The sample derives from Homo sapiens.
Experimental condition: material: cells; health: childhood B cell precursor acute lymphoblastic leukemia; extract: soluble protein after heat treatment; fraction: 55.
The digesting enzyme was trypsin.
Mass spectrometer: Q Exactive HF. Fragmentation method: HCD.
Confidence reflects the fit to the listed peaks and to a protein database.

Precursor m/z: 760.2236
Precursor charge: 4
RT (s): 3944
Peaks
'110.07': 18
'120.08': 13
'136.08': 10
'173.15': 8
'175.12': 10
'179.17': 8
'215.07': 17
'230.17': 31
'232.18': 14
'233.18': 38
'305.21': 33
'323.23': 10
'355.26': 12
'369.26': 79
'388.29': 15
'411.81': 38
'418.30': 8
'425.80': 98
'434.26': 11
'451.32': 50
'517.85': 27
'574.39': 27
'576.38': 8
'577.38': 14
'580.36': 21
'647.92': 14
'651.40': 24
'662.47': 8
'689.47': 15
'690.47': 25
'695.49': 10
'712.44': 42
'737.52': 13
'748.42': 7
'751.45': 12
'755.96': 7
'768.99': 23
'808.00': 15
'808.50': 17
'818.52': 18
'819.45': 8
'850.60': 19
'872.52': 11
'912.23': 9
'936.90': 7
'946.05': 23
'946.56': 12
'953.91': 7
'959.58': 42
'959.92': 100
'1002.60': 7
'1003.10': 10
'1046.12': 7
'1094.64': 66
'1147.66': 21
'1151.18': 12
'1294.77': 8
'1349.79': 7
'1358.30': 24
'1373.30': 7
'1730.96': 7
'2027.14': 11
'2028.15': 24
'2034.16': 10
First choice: (+304.21)-K(+304.21)IPSLFEIVVRPTGQLAEK(+304.21) [99%]
Monoisotopic mass: 3036.8521 Da
Share of listed intensity explained: 53%
Bond coverage: 13 of 18
Protein: Zinc finger CCCH domain-containing protein 4 (ZC3H4, Q9UPT8)
Neutral mass: 3036.865 Da
Order not fixed by the main ion series: V10-R11, P12-L16
Labelled peaks:
120.08  imm F
305.21  tag ion
369.26  b1^2
425.80  b2^2
451.32  y1
517.85  b4^2
574.39  b5^2
580.36  y2
647.92  b6^2
651.40  y3
712.44  b7^2
737.52  b1
751.45  y11^2
755.96  precursor-NH3^4
768.99  b8^2
808.00  y12^2
808.50  y12^2+i
818.52  b9^2
850.60  b2
872.52  y13^2
946.05  y14^2
1002.60  y15^2
1003.10  y15^2+i
1046.12  y16^2
1094.64  y17^2
1147.66  y8
1151.18  y18^2